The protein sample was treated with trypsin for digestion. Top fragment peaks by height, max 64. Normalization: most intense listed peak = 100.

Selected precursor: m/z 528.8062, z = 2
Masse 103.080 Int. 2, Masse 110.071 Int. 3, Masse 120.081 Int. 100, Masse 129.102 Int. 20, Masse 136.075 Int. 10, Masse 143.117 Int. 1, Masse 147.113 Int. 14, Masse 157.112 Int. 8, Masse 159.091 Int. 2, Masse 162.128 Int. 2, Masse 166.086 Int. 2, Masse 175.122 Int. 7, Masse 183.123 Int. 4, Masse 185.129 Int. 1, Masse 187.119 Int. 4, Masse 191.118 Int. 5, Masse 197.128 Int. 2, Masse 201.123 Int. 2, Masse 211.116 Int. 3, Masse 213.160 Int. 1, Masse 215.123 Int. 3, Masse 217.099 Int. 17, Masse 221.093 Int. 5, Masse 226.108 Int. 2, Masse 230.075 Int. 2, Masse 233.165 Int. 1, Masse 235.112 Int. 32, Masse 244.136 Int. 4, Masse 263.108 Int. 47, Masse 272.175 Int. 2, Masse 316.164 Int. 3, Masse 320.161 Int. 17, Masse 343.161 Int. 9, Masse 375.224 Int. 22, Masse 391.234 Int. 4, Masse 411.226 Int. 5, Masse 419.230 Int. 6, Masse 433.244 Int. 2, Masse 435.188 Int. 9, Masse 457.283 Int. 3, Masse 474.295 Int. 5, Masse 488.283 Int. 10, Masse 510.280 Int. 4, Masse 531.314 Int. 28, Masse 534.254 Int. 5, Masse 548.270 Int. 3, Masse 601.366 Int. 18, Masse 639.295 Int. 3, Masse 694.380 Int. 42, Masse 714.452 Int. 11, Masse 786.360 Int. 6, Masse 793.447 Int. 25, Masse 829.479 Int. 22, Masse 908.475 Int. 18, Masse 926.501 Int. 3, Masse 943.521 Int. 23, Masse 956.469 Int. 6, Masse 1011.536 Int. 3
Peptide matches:
1) INDLLEAIR 0.99
Mods: none | Matched intensity: 16% | Backbone bonds with an ion: 5 of 8 | Precursor neutral mass: 1055.598 Da | Order not shown by the fragments: E6-R9
Assigned peaks:
- b3, 343.161
- y4, 488.283
- y5, 601.366
- y6, 714.452
- y7, 829.479
- y8-NH3, 926.501
- y8, 943.521